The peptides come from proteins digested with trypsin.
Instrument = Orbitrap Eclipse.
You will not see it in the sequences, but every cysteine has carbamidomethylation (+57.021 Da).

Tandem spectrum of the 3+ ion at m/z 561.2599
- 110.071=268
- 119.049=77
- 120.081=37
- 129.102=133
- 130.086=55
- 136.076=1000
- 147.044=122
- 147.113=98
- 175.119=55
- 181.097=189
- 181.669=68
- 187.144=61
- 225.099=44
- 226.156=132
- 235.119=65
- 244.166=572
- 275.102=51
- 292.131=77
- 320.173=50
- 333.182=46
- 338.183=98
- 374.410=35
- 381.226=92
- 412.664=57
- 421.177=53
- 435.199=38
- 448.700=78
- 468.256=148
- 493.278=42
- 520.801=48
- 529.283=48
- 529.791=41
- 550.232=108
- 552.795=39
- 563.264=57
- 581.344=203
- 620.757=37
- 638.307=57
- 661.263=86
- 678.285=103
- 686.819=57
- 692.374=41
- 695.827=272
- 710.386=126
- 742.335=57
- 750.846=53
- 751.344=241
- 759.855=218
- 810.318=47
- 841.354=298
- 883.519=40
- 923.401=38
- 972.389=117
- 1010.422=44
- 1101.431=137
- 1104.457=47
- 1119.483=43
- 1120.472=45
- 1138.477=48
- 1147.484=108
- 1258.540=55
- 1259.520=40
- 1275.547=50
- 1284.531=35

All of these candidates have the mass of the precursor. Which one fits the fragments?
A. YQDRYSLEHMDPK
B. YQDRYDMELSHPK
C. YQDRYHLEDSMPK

It is B, YQDRYDMELSHPK. The counts of b and y ions that match are 7 for A, 15 for B and 7 for C.

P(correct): 98%
Assignments:
- 136.076: imm. Y
- 244.166: y2
- 841.354: b6
- 695.827: y11++
- 110.071: imm. H
- 751.344: y12-NH3++
- 759.855: y12++
- 581.344: y5
- 468.256: y4
- 1101.431: b8
- 129.102: y1-H2O
- 226.156: y2-H2O
- 710.386: y6
- 972.389: b7
- 147.113: y1
- 338.183: internal-LSH
- 381.226: y3
- 292.131: b2
- 235.119: internal-HP
- 412.664: b6-NH3++
- 686.819: y11-H2O++
- 638.307: y10++
- 563.264: b4
- 130.086: y1-NH3
- 421.177: b6++
- 750.846: y12-H2O++
- 275.102: b2-NH3
- 320.173: internal-RY
- 225.099: internal-SH
- 692.374: y6-H2O
- 435.199: internal-DRY
- 1284.531: b10-NH3